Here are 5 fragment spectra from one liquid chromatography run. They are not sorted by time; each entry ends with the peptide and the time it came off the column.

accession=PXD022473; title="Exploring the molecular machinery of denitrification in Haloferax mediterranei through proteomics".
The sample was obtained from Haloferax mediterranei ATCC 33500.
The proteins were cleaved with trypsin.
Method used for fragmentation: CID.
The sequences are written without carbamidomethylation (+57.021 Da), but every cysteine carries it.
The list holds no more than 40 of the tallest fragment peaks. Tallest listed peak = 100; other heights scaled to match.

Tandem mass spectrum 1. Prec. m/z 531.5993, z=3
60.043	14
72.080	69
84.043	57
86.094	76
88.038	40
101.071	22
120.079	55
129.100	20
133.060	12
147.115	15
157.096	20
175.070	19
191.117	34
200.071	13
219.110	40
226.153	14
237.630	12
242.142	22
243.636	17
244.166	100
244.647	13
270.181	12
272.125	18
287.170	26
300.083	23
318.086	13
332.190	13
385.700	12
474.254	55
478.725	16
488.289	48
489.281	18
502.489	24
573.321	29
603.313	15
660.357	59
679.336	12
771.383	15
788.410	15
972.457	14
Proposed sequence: FAIGVDSDQSVTEPK
ID confidence: secure
Alternative assignments: none in contention
Annotation: 72.080 = Imm-V, 86.094 = Imm-L/I, 88.038 = Imm-D, 101.071 = Imm-Q, 120.079 = Imm-F, 147.115 = y1+, 157.096 = int. GV, 191.117 = a2+, 219.110 = b2+, 226.153 = y2-H2O+, 237.630 = y4++, 244.166 = y2+, 270.181 = int. IGV, 272.125 = int. GVD, 287.170 = y5++, 385.700 = y7-H2O++, 474.254 = y4+, 488.289 = b5+, 573.321 = y5+, 603.313 = b6+, 660.357 = y6+, 679.336 = y13-NH3++, 771.383 = y7-NH3+, 788.410 = y7+, 972.457 = y9-H2O+
RT (min): 54.8

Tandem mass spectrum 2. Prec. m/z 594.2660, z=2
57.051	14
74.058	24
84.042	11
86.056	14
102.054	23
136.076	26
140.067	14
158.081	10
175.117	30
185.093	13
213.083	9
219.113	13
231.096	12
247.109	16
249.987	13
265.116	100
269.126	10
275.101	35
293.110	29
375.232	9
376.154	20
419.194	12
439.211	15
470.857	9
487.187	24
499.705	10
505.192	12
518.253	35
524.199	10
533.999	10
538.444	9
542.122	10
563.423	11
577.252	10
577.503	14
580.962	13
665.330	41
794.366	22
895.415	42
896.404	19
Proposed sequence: EYTEFVDER
ID confidence: secure
Alternative assignments: none in contention
Annotation: 74.058 = Imm-T, 102.054 = a1+, 136.076 = Imm-Y, 175.117 = y1+, 231.096 = int. TE, 265.116 = a2+, 275.101 = b2-H2O+, 293.110 = b2+, 376.154 = b3-H2O+, 419.194 = y3+, 439.211 = y7-H2O++, 505.192 = b4-H2O+, 518.253 = y4+, 665.330 = y5+, 794.366 = y6+, 895.415 = y7+
RT (min): 41.4

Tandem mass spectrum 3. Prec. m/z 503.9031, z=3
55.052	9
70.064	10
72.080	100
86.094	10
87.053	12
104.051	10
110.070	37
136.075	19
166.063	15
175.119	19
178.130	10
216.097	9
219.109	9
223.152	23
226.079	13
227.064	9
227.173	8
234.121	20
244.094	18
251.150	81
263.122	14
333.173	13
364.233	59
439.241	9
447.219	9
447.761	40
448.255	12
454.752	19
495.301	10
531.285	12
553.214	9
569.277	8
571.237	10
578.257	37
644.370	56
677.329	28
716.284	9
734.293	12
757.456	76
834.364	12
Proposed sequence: NEEPTYVVMNGEK
ID confidence: secure
Alternative assignments: none in contention
Annotation: 70.064 = Imm-P, 72.080 = Imm-V, 104.051 = Imm-M, 136.075 = Imm-Y, 216.097 = a2+, 226.079 = b2-H2O+, 227.064 = b2-NH3+, 244.094 = b2+, 333.173 = y3+, 447.219 = y4+, 569.277 = y10++, 571.237 = b5+, 578.257 = y5+, 677.329 = y6+, 716.284 = b6-H2O+, 734.293 = b6+
Further peaks fit a co-eluting peptide: LHILEVQR (2+), giving 175.119 = y1+, 251.150 = b2+, 364.233 = b3+, 531.285 = y4+, 644.370 = y5+, 757.456 = y6+
RT (min): 43.2

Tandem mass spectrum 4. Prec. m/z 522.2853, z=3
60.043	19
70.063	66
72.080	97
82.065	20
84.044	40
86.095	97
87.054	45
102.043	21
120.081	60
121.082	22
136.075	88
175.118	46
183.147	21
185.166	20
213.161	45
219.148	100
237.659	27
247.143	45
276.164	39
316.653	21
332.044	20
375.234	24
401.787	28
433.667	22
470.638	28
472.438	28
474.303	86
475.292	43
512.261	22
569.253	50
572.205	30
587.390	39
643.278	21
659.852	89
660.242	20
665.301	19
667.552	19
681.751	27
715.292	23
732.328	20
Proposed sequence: FVPLDNEYLVVTR
ID confidence: secure
Alternative assignments: none in contention
Annotation: 70.063 = Imm-P, 72.080 = Imm-V, 84.044 = Imm-E-H2O, 86.095 = Imm-L/I, 87.054 = Imm-N, 120.081 = Imm-F, 136.075 = Imm-Y, 175.118 = y1+, 185.166 = int. LV-CO, 213.161 = int. LV, 219.148 = a2+, 237.659 = y4++, 247.143 = b2+, 276.164 = y2+, 375.234 = y3+, 474.303 = y4+, 475.292 = int. YLVV, 569.253 = int. PLDNE, 587.390 = y5+, 659.852 = y11++
RT (min): 79.5

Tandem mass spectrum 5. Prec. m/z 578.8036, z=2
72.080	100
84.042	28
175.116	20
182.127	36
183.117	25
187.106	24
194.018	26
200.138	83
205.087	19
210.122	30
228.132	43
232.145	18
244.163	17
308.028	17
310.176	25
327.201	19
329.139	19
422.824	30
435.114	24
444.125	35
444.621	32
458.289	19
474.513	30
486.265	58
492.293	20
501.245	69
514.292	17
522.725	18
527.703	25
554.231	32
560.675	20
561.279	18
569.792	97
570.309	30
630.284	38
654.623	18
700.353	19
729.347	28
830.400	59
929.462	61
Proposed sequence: QVVTVEGPDGR
ID confidence: secure
Alternative assignments: none in contention
Annotation: 72.080 = Imm-V, 175.116 = y1+, 200.138 = a2+, 210.122 = b2-H2O+, 228.132 = b2+, 232.145 = y2+, 310.176 = b3-NH3+, 327.201 = b3+, 501.245 = y5+, 569.792 = p-H2O++, 630.284 = y6+, 729.347 = y7+, 830.400 = y8+, 929.462 = y9+
RT (min): 30.4